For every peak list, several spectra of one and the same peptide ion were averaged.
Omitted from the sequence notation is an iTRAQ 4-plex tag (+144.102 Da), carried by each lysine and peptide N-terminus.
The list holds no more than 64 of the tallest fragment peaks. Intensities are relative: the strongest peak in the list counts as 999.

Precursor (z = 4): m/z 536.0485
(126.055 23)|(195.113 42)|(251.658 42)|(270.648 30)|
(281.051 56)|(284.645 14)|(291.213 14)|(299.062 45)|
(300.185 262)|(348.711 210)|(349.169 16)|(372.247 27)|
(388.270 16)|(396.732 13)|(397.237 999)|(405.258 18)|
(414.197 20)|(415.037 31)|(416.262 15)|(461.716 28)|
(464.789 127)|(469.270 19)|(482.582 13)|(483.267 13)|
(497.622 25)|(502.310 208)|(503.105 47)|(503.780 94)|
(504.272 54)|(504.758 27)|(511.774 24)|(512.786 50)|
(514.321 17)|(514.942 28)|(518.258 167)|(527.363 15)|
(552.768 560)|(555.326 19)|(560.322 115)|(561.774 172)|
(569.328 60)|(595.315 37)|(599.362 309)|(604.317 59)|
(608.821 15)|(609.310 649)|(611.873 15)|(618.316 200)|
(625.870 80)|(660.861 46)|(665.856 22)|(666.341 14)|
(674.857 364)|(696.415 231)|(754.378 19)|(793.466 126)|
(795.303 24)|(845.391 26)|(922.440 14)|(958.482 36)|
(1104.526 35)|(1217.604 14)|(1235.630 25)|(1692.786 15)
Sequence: ARPTS[Phospho]AGGLSLLPPPPGGK 80%; or ARPT[Phospho]SAGGLSLLPPPPGGK 20%
Protein's organism: Mus musculus
Explained peaks for the leading candidate:
  291.213 y1
  405.258 y3
  502.310 y4
  251.658 y4^2
  599.362 y5
  300.185 y5^2
  696.415 y6
  348.711 y6^2
  793.466 y7
  397.237 y7^2
  372.247 b2
  461.716 b8^2
  518.258 b9^2
  561.774 b10^2
  1235.630 b11
  618.316 b11^2
  674.857 b12^2
  469.270 b9-98^2
  1104.526 b10-18
  512.786 b10-98^2
  552.768 b10-18^2
  1217.604 b11-18
  569.328 b11-98^2
  609.310 b11-18^2
  625.870 b12-98^2
  665.856 b12-18^2
  666.341 b12-17^2
  195.113 internal PP

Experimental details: This one is from Mus musculus. MS2 fragmentation method: HCD.